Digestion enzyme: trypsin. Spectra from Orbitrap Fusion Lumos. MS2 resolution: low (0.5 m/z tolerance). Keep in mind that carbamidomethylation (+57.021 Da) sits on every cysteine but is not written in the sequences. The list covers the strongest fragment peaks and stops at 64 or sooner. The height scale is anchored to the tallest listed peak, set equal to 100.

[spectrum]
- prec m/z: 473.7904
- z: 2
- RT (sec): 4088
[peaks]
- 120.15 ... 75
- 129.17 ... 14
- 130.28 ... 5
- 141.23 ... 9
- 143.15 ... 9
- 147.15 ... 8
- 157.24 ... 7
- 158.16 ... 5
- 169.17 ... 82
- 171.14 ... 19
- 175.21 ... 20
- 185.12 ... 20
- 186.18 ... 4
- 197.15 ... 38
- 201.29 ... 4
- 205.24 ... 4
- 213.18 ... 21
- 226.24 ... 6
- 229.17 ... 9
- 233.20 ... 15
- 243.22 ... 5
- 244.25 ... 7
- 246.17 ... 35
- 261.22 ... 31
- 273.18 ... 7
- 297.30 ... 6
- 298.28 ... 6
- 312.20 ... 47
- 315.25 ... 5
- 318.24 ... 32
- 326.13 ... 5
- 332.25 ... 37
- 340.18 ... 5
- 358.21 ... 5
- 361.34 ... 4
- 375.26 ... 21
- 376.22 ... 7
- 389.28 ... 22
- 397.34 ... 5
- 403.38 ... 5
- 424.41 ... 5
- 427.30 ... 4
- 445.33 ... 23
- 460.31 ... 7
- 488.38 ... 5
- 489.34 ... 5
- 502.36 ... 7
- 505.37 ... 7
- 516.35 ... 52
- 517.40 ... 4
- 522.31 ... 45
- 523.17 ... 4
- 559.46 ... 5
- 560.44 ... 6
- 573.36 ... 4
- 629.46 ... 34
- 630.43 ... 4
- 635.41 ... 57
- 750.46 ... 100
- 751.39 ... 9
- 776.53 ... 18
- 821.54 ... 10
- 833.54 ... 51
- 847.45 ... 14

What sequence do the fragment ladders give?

With m/z 473.7904 and charge 2+, the precursor has a neutral mass of 945.566 Da.

y-ion series, C-terminus onward, starting at 19.018 (water plus a proton):
y1 147.15: +128.13 = K/Q
y2 261.22: +114.07 = N
y3 332.25: +71.03 = A
y4 445.33: +113.08 = L/I
y5 516.35: +71.02 = A
y6 629.46: +113.11 = L/I
y7 776.53: +147.07 = F
y8 833.54: +57.01 = G
MH+ - last y ion: 113.03 = L/I

The b ions, taken from the N-terminus, build up from a proton (1.007):
b2 171.14: +170.13 = a gap that may be A + V, or G + L/I (this step gives no order)
b3 318.24: +147.10 = F
b5 502.36: +184.12 = a gap that may be A + L/I, or P + S (this step gives no order)

Matched peptide: IGFLAIANK. Calculated mass: 945.565 Da. Caveat: nothing in these steps tells L from I or K from Q.

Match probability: 99%
Peaks accounted for:
  120.15 imm(F)
  516.35 y5
  833.54 y8
  332.25 y3
  629.46 y6
  318.24 b3
  261.22 y2
  445.33 y4
  171.14 b2
  776.53 y7
  129.17 y1-18
  143.15 a2
  147.15 y1
  502.36 b5
  244.25 y2-17
  243.22 y2-18
  517.40 y5+i
  630.43 y6+i
  427.30 y4-18